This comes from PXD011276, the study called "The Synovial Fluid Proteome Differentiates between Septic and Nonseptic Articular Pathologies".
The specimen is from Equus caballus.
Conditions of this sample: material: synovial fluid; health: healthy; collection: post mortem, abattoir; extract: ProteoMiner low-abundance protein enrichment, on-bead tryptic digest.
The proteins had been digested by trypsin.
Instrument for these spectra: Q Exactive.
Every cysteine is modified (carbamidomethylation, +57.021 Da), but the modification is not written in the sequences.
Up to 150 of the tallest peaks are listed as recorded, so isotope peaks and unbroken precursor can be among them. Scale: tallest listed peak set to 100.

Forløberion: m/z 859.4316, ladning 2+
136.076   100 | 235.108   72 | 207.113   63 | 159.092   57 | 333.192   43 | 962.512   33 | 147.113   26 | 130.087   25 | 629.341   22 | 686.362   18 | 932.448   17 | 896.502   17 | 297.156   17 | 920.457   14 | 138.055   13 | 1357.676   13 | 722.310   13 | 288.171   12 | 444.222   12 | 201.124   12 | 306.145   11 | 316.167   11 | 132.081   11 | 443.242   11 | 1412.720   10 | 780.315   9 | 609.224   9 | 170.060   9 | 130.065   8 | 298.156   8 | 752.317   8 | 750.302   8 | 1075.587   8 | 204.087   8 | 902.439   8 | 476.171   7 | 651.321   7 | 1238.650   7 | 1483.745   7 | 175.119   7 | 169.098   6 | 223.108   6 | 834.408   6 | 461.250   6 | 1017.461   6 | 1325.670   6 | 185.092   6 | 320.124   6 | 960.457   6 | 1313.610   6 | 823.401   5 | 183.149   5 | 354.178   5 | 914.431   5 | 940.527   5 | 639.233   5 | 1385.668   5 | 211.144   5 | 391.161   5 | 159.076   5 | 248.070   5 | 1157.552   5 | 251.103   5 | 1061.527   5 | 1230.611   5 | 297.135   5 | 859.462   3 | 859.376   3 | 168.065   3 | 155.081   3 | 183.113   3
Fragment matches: 130.087 [y_1-NH3], 136.076 [imm. Y], 147.113 [y_1], 159.076 [AS internal], 159.092 [imm. W], 183.113 [LS-H2O internal], 201.124 [LS internal], 207.113 [a_2], 223.108 [SY-CO internal], 235.108 [b_2], 251.103 [SY internal], 306.145 [b_3], 316.167 [y_2-NH3], 333.192 [y_2], 443.242 [y_3-H2O], 444.222 [y_3-NH3], 461.250 [y_3], 962.512 [y_8], 1075.587 [y_9], 1238.650 [y_10], 1325.670 [y_11], 1385.668 [b_13], 1412.720 [y_12], 1483.745 [y_13]
Interpretation: YAASSYLSLTP[+15.9949]SQWK
Est. probability: 0.35
Alternatives: anything else (confidence 0.65)
Precursor neutral mass: 1716.849 Da